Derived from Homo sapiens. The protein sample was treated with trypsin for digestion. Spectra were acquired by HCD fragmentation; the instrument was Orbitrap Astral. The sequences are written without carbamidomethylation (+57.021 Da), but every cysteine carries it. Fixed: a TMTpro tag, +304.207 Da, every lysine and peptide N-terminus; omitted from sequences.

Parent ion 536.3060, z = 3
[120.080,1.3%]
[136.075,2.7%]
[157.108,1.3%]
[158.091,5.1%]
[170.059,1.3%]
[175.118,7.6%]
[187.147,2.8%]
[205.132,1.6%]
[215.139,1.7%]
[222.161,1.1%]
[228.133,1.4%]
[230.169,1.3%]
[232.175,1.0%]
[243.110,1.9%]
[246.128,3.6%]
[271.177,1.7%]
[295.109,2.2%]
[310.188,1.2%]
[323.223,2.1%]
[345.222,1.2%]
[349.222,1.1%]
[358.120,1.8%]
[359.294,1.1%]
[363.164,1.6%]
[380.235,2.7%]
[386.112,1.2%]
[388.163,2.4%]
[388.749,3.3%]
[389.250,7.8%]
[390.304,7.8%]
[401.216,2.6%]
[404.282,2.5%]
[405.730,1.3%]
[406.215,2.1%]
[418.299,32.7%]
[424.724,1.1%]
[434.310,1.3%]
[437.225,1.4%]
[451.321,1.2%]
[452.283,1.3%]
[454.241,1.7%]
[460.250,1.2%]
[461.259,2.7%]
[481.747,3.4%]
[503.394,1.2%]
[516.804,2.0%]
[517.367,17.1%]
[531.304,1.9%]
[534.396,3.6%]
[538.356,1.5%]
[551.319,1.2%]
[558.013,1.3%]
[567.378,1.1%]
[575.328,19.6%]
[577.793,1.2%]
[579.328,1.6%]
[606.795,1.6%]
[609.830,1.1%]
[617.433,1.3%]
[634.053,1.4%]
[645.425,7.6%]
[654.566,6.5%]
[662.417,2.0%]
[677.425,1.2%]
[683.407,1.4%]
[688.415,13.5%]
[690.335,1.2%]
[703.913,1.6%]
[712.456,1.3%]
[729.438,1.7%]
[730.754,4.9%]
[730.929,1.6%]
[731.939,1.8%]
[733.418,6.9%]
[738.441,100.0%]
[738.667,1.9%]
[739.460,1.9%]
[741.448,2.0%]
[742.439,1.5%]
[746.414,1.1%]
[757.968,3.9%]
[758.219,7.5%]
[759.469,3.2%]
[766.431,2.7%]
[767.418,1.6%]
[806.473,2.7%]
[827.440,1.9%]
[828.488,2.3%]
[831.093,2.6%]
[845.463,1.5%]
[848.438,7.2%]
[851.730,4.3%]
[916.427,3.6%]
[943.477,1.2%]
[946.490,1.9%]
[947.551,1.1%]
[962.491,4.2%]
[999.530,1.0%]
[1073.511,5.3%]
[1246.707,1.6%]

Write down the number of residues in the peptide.
Length: 10 residues.

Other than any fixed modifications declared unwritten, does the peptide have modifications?
No.

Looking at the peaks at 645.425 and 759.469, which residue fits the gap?
It works out to 114.044, which fits asparagine (N) (residue mass 114.043).

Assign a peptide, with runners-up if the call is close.
LVQNCLWTLR - confident

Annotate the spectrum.
y1-18 (157.108) | y1-17 (158.091) | y1 (175.118) | y2-17 (271.177) | NCL internal (388.163) | y3 (389.250) | a1 (390.304) | LWT internal (401.216) | b1 (418.299) | y6(2+) (424.724) | y7(2+) (481.747) | b2 (517.367) | y4 (575.328) | a3 (617.433) | b3 (645.425) | y5 (688.415) | b4-18 (741.448) | b4-17 (742.439) | b4 (759.469) | y6 (848.438) | y7 (962.491) | y8-17 (1073.511)

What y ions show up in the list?
y1, y3, y4, y5, y6 and y7.

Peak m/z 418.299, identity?
It is b1 at m/z 418.299: the first residue (L), charge 1+.